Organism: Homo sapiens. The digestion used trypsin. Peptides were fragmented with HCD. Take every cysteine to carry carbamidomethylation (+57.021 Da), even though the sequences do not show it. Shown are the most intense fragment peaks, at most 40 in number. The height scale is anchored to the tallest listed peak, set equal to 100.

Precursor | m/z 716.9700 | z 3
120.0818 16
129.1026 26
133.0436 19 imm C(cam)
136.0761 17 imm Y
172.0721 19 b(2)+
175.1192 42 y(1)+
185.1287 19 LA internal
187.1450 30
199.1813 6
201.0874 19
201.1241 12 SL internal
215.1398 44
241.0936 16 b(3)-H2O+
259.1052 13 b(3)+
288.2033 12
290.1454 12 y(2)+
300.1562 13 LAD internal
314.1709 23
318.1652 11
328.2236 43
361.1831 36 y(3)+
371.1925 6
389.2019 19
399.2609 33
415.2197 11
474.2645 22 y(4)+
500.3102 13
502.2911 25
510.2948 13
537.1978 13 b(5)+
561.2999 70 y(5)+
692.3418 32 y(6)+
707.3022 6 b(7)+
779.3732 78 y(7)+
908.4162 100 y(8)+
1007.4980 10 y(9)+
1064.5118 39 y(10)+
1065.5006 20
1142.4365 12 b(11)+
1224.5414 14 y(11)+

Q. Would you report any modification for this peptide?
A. Yes, namely oxidation on M8.

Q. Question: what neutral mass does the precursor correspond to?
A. 2147.888 Da, found by subtracting 1.00728 from the m/z and multiplying the difference by 3.

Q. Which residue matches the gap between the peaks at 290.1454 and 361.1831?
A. A difference of 71.0377 is observed; it matches alanine (A), residue mass 71.0371.

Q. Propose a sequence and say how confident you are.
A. NGSYDIGM[Oxidation]ACGVESMSLADR (secure, 99%)